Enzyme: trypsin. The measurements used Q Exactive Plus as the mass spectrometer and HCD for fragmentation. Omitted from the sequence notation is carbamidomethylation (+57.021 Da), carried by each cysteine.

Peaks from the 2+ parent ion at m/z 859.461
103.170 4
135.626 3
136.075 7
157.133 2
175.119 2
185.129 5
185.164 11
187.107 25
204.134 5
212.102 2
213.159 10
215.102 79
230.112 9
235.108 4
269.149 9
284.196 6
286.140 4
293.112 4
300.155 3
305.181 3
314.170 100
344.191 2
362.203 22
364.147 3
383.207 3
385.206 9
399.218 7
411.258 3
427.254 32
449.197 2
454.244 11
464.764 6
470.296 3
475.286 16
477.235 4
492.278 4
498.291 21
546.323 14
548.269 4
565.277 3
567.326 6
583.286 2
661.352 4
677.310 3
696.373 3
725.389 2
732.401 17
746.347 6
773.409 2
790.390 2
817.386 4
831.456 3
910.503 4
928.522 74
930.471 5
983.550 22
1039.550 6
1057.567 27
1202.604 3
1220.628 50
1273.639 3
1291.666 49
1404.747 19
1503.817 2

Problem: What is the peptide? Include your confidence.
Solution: DVVIAYEPVWAIGTGK (prob. 0.99)

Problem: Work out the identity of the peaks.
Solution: imm(Y) 136.08; internal IA-CO 157.13; internal IA 185.13; internal VI-CO 185.16; a2 187.11; y2 204.13; internal VI 213.16; b2 215.10; internal AY 235.11; internal VIA 284.20; internal YE 293.11; y3 305.18; b3 314.17; y4-H2O 344.19; y4 362.20; internal AYE 364.15; internal PVW 383.21; b4 427.25; internal PVWA 454.24; y9(2+) 464.76; a5 470.30; y5 475.29; internal IAYE 477.24; b5 498.29; y6 546.32; internal PVWAI 567.33; b6 661.35; y7 732.40; b7 790.39; y9 928.52; y10-H2O 1039.55; y10 1057.57; y11 1220.63; y12 1291.67; y13 1404.75; y14 1503.82